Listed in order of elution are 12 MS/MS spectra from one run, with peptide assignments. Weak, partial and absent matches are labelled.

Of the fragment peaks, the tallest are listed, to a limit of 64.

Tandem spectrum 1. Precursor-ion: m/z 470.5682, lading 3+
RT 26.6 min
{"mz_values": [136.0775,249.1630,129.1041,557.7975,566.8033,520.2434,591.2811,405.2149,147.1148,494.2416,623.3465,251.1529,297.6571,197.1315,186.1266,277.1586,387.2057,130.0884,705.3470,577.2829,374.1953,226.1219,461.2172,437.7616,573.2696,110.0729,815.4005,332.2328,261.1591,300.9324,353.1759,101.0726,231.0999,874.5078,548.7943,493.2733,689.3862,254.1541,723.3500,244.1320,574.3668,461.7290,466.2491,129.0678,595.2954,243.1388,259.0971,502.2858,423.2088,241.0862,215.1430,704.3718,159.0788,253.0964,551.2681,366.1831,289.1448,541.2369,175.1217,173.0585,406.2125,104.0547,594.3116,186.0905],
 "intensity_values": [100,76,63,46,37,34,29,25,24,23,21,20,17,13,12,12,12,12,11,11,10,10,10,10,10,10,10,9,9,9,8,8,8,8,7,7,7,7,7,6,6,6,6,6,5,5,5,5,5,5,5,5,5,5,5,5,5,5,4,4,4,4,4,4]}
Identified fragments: 110.0729 immonium H | 129.1041 y1-H2O | 130.0884 y1-NH3 | 147.1148 y1 | 244.1320 y2-NH3 | 251.1529 b2 | 261.1591 y2 | 289.1448 b6-H2O²⁺ | 366.1831 b3 | 387.2057 y4-H2O | 405.2149 y4 | 423.2088 b4 | 466.2491 a5 | 494.2416 b5 | 520.2434 y5 | 573.2696 y6-H2O | 577.2829 b6-H2O | 591.2811 y6 | 595.2954 b6 | 704.3718 y7 | 705.3470 precursor²⁺ | 815.4005 y8
Plausible peptides:
  LHDGATQ(-nh3)LADGSNK (confidence 70%)

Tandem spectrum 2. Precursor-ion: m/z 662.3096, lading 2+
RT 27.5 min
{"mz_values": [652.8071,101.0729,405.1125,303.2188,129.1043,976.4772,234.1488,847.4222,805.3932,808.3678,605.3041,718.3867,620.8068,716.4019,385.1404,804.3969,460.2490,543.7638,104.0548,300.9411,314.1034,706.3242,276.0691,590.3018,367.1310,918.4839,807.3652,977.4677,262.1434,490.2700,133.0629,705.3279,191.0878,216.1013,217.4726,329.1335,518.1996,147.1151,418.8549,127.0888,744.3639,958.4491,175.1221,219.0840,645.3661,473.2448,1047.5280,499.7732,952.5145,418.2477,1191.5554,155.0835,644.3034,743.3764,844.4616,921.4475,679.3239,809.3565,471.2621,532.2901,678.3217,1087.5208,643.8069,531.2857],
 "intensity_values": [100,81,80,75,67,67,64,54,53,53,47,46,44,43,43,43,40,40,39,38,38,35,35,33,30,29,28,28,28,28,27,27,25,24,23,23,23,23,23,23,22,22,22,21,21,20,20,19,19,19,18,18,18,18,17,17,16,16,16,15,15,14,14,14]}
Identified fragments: 101.0729 immonium Q | 104.0548 immonium M | 129.1043 y1-H2O | 147.1151 y1 | 191.0878 a2 | 219.0840 b2 | 234.1488 y2 | 329.1335 b3-H2O | 473.2448 y4-NH3 | 490.2700 y4 | 543.7638 y9-H2O²⁺ | 605.3041 y5 | 652.8071 precursor-H2O²⁺ | 718.3867 y6 | 847.4222 y7 | 958.4491 y8-H2O | 976.4772 y8 | 1087.5208 y9-NH3 | 1191.5554 y10
Plausible peptides:
  MSQEELDQQSK at M+1 (confidence 99%)
PTMs: none; Matched intensity: 38%; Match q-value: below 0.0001; Source protein: Demethylmenaquinone methyltransferase (menG, A0A1D2JWW0); Order taken from the database: none

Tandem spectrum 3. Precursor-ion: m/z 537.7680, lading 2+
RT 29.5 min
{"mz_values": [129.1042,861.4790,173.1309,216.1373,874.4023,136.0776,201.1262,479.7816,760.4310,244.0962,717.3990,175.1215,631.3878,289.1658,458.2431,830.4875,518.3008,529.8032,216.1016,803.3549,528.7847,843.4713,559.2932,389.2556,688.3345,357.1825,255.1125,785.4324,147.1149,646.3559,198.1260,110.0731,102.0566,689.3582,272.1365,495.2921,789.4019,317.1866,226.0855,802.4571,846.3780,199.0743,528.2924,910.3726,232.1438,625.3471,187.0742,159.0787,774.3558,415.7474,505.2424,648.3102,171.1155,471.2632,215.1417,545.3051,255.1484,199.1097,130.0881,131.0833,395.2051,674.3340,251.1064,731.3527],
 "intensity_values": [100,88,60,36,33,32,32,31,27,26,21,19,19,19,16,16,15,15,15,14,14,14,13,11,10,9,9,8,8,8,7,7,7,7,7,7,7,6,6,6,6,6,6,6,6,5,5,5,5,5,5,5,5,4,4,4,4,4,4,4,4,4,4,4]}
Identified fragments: 102.0566 immonium E | 173.1309 a2 | 175.1215 y1 | 201.1262 b2 | 232.1438 y2 | 458.2431 y4 | 559.2932 y5 | 688.3345 y6 | 874.4023 y8
Plausible peptides:
  SLADETPEGR (confidence 99%)
PTMs: none; Precursor mass error: +20.9 ppm; Matched intensity: 21%; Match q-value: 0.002; Source protein: Potassium-transporting ATPase ATP-binding subunit (kdpB, A0A2X0RXI4); Order taken from the database: S1-L2, A3-D4, P7-E8

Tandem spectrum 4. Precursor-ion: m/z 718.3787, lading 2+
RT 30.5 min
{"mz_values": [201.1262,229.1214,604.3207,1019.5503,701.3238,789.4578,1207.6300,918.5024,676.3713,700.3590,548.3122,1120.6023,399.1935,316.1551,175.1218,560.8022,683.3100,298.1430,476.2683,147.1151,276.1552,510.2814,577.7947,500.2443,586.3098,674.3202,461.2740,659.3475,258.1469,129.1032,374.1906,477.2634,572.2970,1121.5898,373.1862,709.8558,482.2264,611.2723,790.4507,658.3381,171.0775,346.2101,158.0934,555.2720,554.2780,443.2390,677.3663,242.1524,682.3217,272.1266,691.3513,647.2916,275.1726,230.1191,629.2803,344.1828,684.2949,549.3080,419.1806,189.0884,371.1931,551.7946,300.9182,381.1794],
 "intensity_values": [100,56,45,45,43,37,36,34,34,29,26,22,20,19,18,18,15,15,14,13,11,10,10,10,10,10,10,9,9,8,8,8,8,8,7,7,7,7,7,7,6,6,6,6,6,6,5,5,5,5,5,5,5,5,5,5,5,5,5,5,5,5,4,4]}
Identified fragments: 129.1032 y1-H2O | 147.1151 y1 | 171.0775 int ST-H2O | 189.0884 int ST | 201.1262 a2 | 229.1214 b2 | 242.1524 int IQ | 258.1469 y2-H2O | 298.1430 b3-H2O | 316.1551 b3 | 399.1935 b4-H2O | 419.1806 int STTE | 461.2740 y3 | 500.2443 b5-H2O | 510.2814 y8²⁺ | 548.3122 y4 | 551.7946 y9-H2O²⁺ | 560.8022 y9²⁺ | 604.3207 y10²⁺ | 629.2803 b6-H2O | 647.2916 b6 | 659.3475 y5-NH3 | 676.3713 y5 | 789.4578 y6 | 918.5024 y7 | 1019.5503 y8 | 1120.6023 y9 | 1207.6300 y10
Plausible peptides:
  DLSTTEIQSK(cam)EK (confidence 75%)

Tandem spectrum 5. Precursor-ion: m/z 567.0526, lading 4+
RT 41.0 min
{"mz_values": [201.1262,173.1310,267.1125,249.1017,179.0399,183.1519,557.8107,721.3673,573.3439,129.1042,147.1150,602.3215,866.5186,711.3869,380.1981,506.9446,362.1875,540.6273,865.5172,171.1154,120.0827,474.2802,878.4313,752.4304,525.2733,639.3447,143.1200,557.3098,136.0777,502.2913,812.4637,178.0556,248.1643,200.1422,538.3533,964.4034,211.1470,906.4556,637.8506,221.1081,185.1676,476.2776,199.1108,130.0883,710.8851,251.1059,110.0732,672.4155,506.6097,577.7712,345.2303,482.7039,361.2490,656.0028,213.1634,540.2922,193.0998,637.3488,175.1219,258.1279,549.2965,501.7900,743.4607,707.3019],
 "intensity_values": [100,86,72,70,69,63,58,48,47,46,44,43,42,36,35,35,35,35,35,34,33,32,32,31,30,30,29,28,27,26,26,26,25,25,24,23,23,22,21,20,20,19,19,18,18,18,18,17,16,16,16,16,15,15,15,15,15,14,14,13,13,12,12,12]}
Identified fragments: 110.0732 immonium H | 129.1042 y1-H2O | 130.0883 y1-NH3 | 147.1150 y1 | 173.1310 a2 | 200.1422 y2-H2O | 201.1262 b2 | 525.2733 int PIAQD | 602.3215 y6 | 656.0028 y18³⁺ | 721.3673 y13²⁺ | 812.4637 y8 | 878.4313 y16²⁺
Plausible peptides:
  SLVPIAQDPHEHEPLPADTAK (confidence 90%)
PTMs: none; Precursor mass error: +16.6 ppm; Matched intensity: 27%; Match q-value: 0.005; Source protein: Metal ABC transporter substrate-binding protein (BTBSAS_40079, A0A1D2LM45); Order taken from the database: S1-L2, P4-I5, A6-D8, P9-E13, P14-L15, P16-A20

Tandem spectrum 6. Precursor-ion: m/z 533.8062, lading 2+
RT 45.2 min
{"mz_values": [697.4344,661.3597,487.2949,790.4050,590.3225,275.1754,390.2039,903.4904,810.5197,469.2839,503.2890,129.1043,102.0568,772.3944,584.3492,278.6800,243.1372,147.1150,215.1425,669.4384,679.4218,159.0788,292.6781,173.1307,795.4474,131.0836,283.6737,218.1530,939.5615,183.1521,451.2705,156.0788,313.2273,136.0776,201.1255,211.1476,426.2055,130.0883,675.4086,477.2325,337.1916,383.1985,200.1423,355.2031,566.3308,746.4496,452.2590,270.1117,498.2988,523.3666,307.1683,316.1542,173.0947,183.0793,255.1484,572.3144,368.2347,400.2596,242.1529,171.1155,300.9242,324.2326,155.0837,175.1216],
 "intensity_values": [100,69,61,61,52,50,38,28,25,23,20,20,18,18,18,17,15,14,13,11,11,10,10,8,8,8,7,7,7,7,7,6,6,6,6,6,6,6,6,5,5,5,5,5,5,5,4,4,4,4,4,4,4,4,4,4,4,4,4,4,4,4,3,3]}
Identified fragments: 102.0568 immonium E | 131.0836 a2 | 156.0788 y1 | 159.0788 b2 | 255.1484 y2 | 368.2347 y3 | 795.4474 y7
Plausible peptides:
  SALGQEILVH (confidence 50%)

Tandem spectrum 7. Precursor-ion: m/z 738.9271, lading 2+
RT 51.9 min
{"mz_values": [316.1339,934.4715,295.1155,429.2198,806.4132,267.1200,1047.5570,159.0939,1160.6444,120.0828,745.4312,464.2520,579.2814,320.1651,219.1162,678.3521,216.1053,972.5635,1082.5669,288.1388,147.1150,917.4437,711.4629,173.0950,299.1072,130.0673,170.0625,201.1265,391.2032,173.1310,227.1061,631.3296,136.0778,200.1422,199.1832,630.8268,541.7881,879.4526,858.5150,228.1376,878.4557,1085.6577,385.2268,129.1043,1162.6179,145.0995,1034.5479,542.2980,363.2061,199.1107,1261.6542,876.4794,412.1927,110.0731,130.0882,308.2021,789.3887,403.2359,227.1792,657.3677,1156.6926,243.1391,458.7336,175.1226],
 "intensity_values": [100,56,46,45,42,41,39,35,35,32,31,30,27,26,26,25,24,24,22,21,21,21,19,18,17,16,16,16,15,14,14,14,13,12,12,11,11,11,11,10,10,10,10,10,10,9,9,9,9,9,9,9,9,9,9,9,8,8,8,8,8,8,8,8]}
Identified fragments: 120.0828 immonium F | 129.1043 y1-H2O | 130.0882 y1-NH3 | 145.0995 a2 | 147.1150 y1 | 173.0950 b2 | 320.1651 b3 | 363.2061 a4 | 391.2032 b4 | 657.3677 y6-NH3 | 745.4312 y7 | 858.5150 y8 | 972.5635 y9 | 1156.6926 y11
Plausible peptides:
  TAFALNIAQNTAIK at M+1 (confidence 99%)
PTMs: none; Matched intensity: 19%; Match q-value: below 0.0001; Source protein: Replicative DNA helicase (dnaC, A0A1D2LGJ3); Order taken from the database: T1-A2, A8-I13

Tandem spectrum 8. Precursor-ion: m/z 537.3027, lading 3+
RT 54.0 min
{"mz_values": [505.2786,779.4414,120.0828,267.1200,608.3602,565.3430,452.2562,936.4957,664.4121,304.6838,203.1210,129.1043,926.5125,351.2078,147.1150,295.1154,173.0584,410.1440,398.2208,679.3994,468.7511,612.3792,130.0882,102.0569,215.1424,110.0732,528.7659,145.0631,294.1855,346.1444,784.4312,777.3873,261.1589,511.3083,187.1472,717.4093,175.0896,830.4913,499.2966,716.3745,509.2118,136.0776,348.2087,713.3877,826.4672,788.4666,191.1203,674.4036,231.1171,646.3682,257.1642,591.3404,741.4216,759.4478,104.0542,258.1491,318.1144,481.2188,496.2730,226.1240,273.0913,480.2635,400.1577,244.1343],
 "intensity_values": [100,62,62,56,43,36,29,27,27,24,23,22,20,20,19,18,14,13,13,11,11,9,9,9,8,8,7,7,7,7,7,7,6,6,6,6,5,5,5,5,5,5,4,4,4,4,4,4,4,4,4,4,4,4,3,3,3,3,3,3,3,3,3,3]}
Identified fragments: 102.0569 immonium E | 110.0732 immonium H | 120.0828 immonium F | 129.1043 y1-H2O | 130.0882 y1-NH3 | 145.0631 a1 | 147.1150 y1 | 173.0584 b1 | 244.1343 y2-NH3 | 258.1491 a2 | 261.1589 y2 | 304.6838 y5²⁺ | 348.2087 int PLH | 398.2208 y3 | 511.3083 y4 | 608.3602 y5 | 679.3994 y6 | 713.3877 b6 | 784.4312 b7 | 826.4672 y7
Plausible peptides:
  (carb)-EIDKLAAFAPLHNK (confidence 85%)
PTMs: carbamylation on the N-terminus; Precursor mass error: +14.8 ppm; Matched intensity: 32%; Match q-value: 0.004; Source protein: Acetate kinase (ackA, A0A1D2LLN0); Order taken from the database: I2-A6

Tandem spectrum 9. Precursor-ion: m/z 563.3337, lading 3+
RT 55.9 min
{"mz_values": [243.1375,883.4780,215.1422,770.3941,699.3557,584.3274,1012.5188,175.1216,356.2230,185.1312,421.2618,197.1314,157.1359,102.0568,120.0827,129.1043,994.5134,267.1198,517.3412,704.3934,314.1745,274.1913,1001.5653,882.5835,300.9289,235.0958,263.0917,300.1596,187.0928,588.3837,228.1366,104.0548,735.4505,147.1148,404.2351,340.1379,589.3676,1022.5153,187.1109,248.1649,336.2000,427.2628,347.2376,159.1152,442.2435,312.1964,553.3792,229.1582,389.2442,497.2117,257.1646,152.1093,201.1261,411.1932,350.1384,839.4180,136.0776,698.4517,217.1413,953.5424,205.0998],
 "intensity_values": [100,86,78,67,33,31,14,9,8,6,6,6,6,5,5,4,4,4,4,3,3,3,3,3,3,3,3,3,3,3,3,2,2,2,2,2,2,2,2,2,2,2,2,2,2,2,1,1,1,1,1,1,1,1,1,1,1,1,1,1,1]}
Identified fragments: 120.0827 immonium F | 129.1043 y1-H2O | 147.1148 y1 | 248.1649 y2 | 347.2376 y3 | 517.3412 y5 | 553.3792 b5 | 588.3837 y6 | 735.4505 y7 | 953.5424 b9
Plausible peptides:
  KLPLTLGN(deam)DFAGIVTK (confidence 85%)
PTMs: deamidation on N8; Precursor mass error: +14.0 ppm; Matched intensity: 5%; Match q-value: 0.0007; Order taken from the database: K1-T5, L6-D9, G12-I13

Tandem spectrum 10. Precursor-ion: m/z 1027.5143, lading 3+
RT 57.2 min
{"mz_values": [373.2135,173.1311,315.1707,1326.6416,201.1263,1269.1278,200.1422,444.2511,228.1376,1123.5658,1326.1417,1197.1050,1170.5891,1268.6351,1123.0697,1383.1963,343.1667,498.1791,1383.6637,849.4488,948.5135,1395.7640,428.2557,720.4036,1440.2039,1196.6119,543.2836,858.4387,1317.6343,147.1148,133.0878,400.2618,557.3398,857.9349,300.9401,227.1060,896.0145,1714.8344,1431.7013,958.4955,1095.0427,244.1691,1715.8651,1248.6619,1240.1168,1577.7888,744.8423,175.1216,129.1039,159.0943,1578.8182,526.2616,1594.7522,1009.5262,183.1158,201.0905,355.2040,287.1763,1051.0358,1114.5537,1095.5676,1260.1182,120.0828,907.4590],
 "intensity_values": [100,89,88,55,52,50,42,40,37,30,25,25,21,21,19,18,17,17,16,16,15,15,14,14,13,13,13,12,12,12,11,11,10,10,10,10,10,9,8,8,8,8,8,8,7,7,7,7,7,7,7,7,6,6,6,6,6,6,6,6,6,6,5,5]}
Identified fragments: 120.0828 immonium F | 129.1039 y1-H2O | 147.1148 y1 | 159.0943 immonium W | 173.1311 a2 | 183.1158 b2-H2O | 200.1422 int LN-CO | 201.1263 b2 | 227.1060 int PE | 228.1376 int LN | 287.1763 a3 | 315.1707 b3 | 343.1667 int NLD | 355.2040 y3-H2O | 373.2135 y3 | 400.2618 a4 | 428.2557 b4 | 444.2511 y4 | 526.2616 b5-NH3 | 543.2836 b5 | 557.3398 y5 | 720.4036 y6 | 849.4488 y7 | 857.9349 y15²⁺ | 858.4387 y15²⁺ M+1 | 948.5135 y8 | 1051.0358 y18²⁺ | 1114.5537 y20-NH3²⁺ | 1123.0697 y20²⁺ | 1123.5658 y20²⁺ M+1 | 1240.1168 y22²⁺ | 1248.6619 y11 | 1260.1182 y23-NH3²⁺ | 1268.6351 y23²⁺ | 1269.1278 y23²⁺ M+1 | 1317.6343 y24-NH3²⁺ | 1326.1417 y24²⁺ | 1326.6416 y24²⁺ M+1 | 1577.7888 y14
Plausible peptides:
  SLNLDGSFGSWTVHNSQSNVVEYLAPEK at M+2 (confidence 95%)
PTMs: none; Matched intensity: 77%; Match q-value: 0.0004; Source protein: DUF2479 domain-containing protein (CNY62_01455, A0A1D2L706); Order taken from the database: S1-L2, S7-F8, G9-S10, W11-V13, N15-Q17, S18-V20, P26-E27

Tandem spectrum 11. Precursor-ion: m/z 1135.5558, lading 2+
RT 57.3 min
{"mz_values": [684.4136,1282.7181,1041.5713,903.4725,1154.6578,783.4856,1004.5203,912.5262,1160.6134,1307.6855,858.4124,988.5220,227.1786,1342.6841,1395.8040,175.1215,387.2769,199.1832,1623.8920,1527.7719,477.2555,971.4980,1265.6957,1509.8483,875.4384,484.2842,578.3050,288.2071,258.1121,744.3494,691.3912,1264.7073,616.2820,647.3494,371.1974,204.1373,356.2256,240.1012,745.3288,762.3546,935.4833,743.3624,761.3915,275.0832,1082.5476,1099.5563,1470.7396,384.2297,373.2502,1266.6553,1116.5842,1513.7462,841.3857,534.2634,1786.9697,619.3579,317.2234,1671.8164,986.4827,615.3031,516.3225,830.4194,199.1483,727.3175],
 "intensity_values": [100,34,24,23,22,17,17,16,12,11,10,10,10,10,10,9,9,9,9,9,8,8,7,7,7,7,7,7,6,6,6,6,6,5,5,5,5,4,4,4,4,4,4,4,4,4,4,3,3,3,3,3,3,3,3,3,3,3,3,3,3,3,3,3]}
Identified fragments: 204.1373 y2 | 317.2234 y3 | 384.2297 b4 | 477.2555 y4 | 578.3050 y5 | 615.3031 b6 | 691.3912 y6 | 743.3624 b7 | 903.4725 y8 | 1004.5203 y9 | 1160.6134 y11 | 1307.6855 y12 | 1470.7396 y13 | 1527.7719 y14
Plausible peptides:
  VGINC(cam)AQGYFGVTPDLTC(cam)LGK (confidence 90%)
PTMs: carbamidomethylation on C5 and carbamidomethylation on C18; Precursor mass error: +4.4 ppm; Matched intensity: 20%; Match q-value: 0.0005; Source protein: Glutamate-1-semialdehyde 2,1-aminomutase (hemL, A0A1D2KDS5); Order taken from the database: V1-N4, C5-A6, G11-V12, P14-D15, G20-K21

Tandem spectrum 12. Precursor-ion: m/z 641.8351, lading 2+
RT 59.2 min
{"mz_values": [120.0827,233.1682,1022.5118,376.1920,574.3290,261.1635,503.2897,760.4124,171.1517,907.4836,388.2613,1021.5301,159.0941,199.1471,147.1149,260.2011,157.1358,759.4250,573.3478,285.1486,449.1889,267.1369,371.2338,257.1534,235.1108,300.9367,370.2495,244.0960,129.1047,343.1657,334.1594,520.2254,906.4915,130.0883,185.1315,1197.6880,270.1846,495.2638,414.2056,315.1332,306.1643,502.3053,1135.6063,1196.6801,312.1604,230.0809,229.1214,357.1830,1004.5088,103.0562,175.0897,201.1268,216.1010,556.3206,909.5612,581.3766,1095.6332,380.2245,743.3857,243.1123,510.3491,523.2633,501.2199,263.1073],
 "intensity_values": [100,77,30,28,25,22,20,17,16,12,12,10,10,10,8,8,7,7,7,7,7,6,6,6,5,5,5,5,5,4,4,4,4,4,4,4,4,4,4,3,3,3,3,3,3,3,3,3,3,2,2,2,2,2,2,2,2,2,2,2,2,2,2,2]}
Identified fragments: 120.0827 immonium F | 129.1047 y1-H2O | 130.0883 y1-NH3 | 147.1149 y1 | 159.0941 immonium W | 201.1268 int LD-CO | 216.1010 int N(deam)Q-CO | 229.1214 int LD | 233.1682 a2 | 235.1108 int DF-CO | 244.0960 int N(deam)Q | 260.2011 y2 | 261.1635 b2 | 263.1073 int DF | 306.1643 int FW-CO | 315.1332 int AN(deam)Q | 334.1594 int FW | 357.1830 int N(deam)QI | 370.2495 y3-H2O | 371.2338 y3-NH3 | 376.1920 b3 | 388.2613 y3 | 449.1889 int DFW | 501.2199 int WAN(deam)Q | 503.2897 y4 | 520.2254 int DFWA | 523.2633 b4 | 574.3290 y5 | 743.3857 y6-NH3 | 760.4124 y6 | 907.4836 y7 | 1004.5088 y8-H2O | 1022.5118 y8 | 1135.6063 y9
Plausible peptides:
  FLDFWAN(deam)QIK (confidence 99%)
PTMs: deamidation on N7; Precursor mass error: +12.7 ppm; Matched intensity: 76%; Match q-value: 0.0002; Source protein: Coproporphyrin III ferrochelatase (hemH, A0A2X0R689); Order taken from the database: none

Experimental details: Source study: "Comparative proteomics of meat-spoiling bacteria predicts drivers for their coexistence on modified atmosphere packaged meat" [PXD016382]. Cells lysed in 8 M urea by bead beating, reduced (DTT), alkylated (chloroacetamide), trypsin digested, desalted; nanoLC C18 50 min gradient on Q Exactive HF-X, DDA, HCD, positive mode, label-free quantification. Sample details: material: bacterial cells; medium: meat simulation medium; time: exponential growth phase. The protease used was trypsin. Mass spectrometer Q Exactive HF-X, fragmentation HCD.